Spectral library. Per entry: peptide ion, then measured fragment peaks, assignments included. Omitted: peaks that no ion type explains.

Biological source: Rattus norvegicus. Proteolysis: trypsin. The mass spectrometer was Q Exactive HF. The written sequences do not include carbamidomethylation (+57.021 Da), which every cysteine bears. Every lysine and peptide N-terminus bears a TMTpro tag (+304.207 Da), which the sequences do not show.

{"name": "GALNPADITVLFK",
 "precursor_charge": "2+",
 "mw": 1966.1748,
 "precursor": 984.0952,
 "masses": [120.0808, 284.1236, 305.2144, 362.2359, 405.2777, 433.2730, 451.3198, 546.3568, 598.3882, 632.4037, 660.4000, 711.4722, 810.5408, 828.4896, 911.5890, 943.5170, 1024.6731, 1056.6021, 1139.7063, 1157.6481, 1238.7028, 1256.7189, 1307.7900, 1369.8053, 1421.8284, 1967.1877],
 "heights": [14, 7, 17, 12, 7, 25, 45, 29, 39, 8, 83, 41, 14, 12, 26, 49, 19, 23, 7, 20, 13, 17, 36, 17, 9, 100],
 "annotation": ["imm. F", "int. PAD", "cleaved tag", "b1", "a2", "b2", "y1", "b3", "y2", "a4", "b4", "y3", "y4", "b6", "y5", "b7", "y6", "b8", "y7", "b9", "b10-H2O", "b10", "y9", "b11", "y10", "prec"]}
ID confidence: near certain

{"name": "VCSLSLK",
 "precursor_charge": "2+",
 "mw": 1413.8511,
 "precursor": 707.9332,
 "masses": [305.2144, 376.2872, 404.2828, 451.3199, 564.3138, 564.4038, 651.3456, 651.4362, 736.4348, 764.4300, 851.4600, 851.5510, 946.5358, 1011.5833, 1414.8672],
 "heights": [15, 6, 15, 29, 4, 7, 8, 13, 5, 12, 13, 5, 6, 15, 100],
 "annotation": ["cleaved tag", "a1", "b1", "y1", "b2", "y2", "b3", "y3", "a4", "b4", "b5", "y5", "b6-H2O", "y6", "prec"]}
ID confidence: near certain